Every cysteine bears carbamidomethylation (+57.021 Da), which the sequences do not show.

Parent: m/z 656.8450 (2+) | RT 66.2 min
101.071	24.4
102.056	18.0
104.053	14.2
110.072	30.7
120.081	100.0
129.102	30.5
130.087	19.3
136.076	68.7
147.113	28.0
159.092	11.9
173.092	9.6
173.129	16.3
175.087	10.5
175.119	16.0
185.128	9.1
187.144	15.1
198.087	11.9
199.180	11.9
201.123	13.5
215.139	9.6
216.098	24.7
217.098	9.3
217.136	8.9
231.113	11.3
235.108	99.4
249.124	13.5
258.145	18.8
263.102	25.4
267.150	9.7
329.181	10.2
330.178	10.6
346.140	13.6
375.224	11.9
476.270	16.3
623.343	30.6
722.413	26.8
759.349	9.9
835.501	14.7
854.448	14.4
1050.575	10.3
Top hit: DFTNLVFTVEK [99%]
Calculated mass: 1311.6711 Da | Matched intensity: 66% | Backbone bonds with an ion: 7 of 10 | Precursor neutral mass: 1311.675 Da | Residues the ladder does not order: D1-F2, T3-N4, V9-E10
Peak annotations:
101.071	24.4 = ?
102.056	18.0 = imm(E)
104.053	14.2 = ?
110.072	30.7 = ?
120.081	100.0 = imm(F)
129.102	30.5 = y1-H2O+
130.087	19.3 = y1-NH3+
136.076	68.7 = ?
147.113	28.0 = y1+
159.092	11.9 = ?
173.092	9.6 = ?
173.129	16.3 = internal-TV-CO
175.087	10.5 = ?
175.119	16.0 = ?
185.128	9.1 = ?
187.144	15.1 = ?
198.087	11.9 = internal-TN-H2O
199.180	11.9 = ?
201.123	13.5 = internal-TV
215.139	9.6 = ?
216.098	24.7 = internal-TN
217.098	9.3 = ?
217.136	8.9 = ?
231.113	11.3 = internal-FT-H2O
235.108	99.4 = a2+
249.124	13.5 = internal-FT
258.145	18.8 = y2-H2O+
263.102	25.4 = b2+
267.150	9.7 = ?
329.181	10.2 = internal-TNL
330.178	10.6 = ?
346.140	13.6 = b3-H2O+
375.224	11.9 = y3+
476.270	16.3 = y4+
623.343	30.6 = y5+
722.413	26.8 = y6+
759.349	9.9 = ?
835.501	14.7 = y7+
854.448	14.4 = ?
1050.575	10.3 = y9+

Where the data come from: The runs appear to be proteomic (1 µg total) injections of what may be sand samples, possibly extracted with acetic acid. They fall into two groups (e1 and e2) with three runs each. The digesting enzyme was trypsin. Precursor fragmentation: HCD.